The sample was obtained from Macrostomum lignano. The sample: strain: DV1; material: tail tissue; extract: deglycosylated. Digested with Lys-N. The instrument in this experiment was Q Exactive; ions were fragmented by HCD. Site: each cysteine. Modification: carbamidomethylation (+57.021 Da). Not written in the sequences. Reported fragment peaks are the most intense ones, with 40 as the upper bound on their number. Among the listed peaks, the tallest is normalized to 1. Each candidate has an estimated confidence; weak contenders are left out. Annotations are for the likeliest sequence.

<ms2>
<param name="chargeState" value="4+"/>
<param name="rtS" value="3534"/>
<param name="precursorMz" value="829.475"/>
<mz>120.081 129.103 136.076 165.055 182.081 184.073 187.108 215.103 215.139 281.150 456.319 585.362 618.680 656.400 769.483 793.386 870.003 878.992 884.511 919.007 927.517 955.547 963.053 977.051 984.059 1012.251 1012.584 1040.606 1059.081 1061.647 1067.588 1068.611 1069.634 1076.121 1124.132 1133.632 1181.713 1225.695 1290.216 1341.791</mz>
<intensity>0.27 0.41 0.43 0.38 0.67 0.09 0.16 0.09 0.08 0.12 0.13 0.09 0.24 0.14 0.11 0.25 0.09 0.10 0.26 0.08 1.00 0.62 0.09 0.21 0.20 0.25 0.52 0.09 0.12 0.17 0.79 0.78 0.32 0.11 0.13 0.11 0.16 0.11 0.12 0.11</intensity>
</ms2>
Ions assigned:
ion	m/z
y1	182.081
y2	281.150
y11	1341.791
y18²⁺	1067.588
y19²⁺	1124.132
b4	456.319
b5	585.362
b6	656.400
b7	769.483
b8	884.511
b9	955.547
b11	1181.713
b27³⁺	1012.251
y18-NH3²⁺	1059.081
int. DV-CO	187.108
int. DV	215.103
int. TL	215.139
imm. Y	136.076
b27³⁺+i	1012.584
Matches:
* KTLIEALDAIIPPERPTDKPLRLPLQDVY [90%]
Mods: none | Calculated monoisotopic mass: 3313.8650 Da | Order not shown by the fragments: K1-I4, P12-D18, K19-D27